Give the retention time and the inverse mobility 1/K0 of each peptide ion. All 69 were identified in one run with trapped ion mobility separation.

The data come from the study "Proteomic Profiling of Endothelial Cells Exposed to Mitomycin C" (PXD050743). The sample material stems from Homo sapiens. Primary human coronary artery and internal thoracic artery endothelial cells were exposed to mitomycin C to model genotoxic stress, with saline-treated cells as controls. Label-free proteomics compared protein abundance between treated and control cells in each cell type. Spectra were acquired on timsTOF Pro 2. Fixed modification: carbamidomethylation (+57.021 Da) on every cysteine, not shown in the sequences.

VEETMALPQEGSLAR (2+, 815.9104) RT 30.2 min; 1/K0 = 1.064
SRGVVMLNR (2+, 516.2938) RT 13.0 min; 1/K0 = 0.859
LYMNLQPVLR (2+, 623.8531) RT 44.8 min; 1/K0 = 0.939
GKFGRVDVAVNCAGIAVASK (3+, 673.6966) RT 28.4 min; 1/K0 = 0.885
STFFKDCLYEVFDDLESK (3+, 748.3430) RT 59.1 min; 1/K0 = 0.897
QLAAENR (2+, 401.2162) RT 6.3 min; 1/K0 = 0.775
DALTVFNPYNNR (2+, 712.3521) RT 37.8 min; 1/K0 = 1.003
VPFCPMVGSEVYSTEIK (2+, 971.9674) RT 46.0 min; 1/K0 = 1.176
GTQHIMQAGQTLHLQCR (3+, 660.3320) RT 19.4 min; 1/K0 = 0.966
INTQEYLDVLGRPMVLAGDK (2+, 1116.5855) RT 53.2 min; 1/K0 = 1.271
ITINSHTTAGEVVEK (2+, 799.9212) RT 16.8 min; 1/K0 = 1.066
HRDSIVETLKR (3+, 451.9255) RT 11.1 min; 1/K0 = 0.759
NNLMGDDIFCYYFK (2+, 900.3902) RT 57.9 min; 1/K0 = 1.132
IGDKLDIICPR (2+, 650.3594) RT 27.8 min; 1/K0 = 0.967
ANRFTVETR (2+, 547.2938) RT 10.5 min; 1/K0 = 0.890
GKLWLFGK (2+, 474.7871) RT 37.8 min; 1/K0 = 0.806
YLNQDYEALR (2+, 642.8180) RT 22.2 min; 1/K0 = 0.954
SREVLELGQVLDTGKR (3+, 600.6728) RT 33.5 min; 1/K0 = 0.883
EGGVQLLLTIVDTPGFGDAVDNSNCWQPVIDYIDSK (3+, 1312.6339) RT 63.8 min; 1/K0 = 1.200
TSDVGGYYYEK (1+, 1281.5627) RT 14.7 min; 1/K0 = 1.551
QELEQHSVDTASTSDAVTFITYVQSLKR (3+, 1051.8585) RT 52.6 min; 1/K0 = 1.267
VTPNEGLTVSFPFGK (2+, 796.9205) RT 50.1 min; 1/K0 = 1.058
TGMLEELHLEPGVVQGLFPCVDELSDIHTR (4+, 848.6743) RT 60.8 min; 1/K0 = 1.065
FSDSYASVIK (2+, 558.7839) RT 25.6 min; 1/K0 = 0.895
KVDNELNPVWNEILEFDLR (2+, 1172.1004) RT 61.1 min; 1/K0 = 1.283
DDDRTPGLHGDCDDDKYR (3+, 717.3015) RT 9.5 min; 1/K0 = 0.888
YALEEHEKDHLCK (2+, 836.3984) RT 9.5 min; 1/K0 = 1.083
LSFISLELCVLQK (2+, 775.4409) RT 60.5 min; 1/K0 = 1.097
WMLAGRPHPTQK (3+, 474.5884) RT 14.1 min; 1/K0 = 0.809
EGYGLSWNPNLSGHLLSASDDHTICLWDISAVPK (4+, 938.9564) RT 59.4 min; 1/K0 = 1.158
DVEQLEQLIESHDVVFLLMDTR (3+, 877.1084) RT 63.3 min; 1/K0 = 0.991
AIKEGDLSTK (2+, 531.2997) RT 8.6 min; 1/K0 = 0.872
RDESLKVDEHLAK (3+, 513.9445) RT 11.3 min; 1/K0 = 0.835
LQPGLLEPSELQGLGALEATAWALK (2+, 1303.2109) RT 62.6 min; 1/K0 = 1.386
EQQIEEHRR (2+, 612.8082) RT 5.3 min; 1/K0 = 0.891
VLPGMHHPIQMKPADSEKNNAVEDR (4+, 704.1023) RT 16.2 min; 1/K0 = 0.978
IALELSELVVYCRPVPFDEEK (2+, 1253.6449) RT 57.4 min; 1/K0 = 1.408
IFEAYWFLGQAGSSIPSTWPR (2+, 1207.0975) RT 61.6 min; 1/K0 = 1.311
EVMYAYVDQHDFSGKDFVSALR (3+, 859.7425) RT 46.1 min; 1/K0 = 1.032
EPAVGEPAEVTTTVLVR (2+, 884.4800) RT 38.6 min; 1/K0 = 1.131
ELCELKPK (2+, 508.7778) RT 11.2 min; 1/K0 = 0.881
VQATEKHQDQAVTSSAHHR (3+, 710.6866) RT 5.6 min; 1/K0 = 0.969
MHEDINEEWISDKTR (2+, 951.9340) RT 22.0 min; 1/K0 = 1.109
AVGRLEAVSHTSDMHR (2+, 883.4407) RT 10.8 min; 1/K0 = 1.116
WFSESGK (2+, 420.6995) RT 14.5 min; 1/K0 = 0.759
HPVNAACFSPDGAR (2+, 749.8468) RT 14.6 min; 1/K0 = 0.983
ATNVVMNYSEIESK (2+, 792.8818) RT 27.5 min; 1/K0 = 1.048
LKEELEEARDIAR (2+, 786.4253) RT 17.7 min; 1/K0 = 1.097
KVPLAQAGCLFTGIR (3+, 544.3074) RT 42.1 min; 1/K0 = 0.819
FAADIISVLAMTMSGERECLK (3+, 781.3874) RT 62.3 min; 1/K0 = 1.042
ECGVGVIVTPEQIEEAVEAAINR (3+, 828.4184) RT 63.2 min; 1/K0 = 1.071
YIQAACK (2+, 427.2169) RT 7.4 min; 1/K0 = 0.775
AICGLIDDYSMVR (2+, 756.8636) RT 43.8 min; 1/K0 = 1.048
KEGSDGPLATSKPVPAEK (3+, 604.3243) RT 11.3 min; 1/K0 = 0.915
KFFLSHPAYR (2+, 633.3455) RT 17.9 min; 1/K0 = 0.964
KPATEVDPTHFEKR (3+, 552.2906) RT 11.9 min; 1/K0 = 0.852
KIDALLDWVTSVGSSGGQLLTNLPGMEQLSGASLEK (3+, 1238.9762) RT 63.2 min; 1/K0 = 1.218
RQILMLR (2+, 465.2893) RT 15.8 min; 1/K0 = 0.849
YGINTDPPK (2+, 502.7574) RT 13.9 min; 1/K0 = 0.856
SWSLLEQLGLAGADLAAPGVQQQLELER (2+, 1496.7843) RT 62.7 min; 1/K0 = 1.478
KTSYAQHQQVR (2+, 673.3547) RT 5.6 min; 1/K0 = 0.955
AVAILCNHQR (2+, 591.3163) RT 13.0 min; 1/K0 = 0.930
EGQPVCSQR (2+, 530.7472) RT 6.2 min; 1/K0 = 0.851
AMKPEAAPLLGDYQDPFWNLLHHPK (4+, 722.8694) RT 54.9 min; 1/K0 = 0.944
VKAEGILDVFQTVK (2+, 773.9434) RT 49.3 min; 1/K0 = 1.079
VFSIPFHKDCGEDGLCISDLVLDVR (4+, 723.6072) RT 57.8 min; 1/K0 = 0.945
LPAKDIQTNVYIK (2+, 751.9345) RT 23.0 min; 1/K0 = 1.047
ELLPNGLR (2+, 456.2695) RT 27.1 min; 1/K0 = 0.814
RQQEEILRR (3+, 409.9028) RT 7.8 min; 1/K0 = 0.721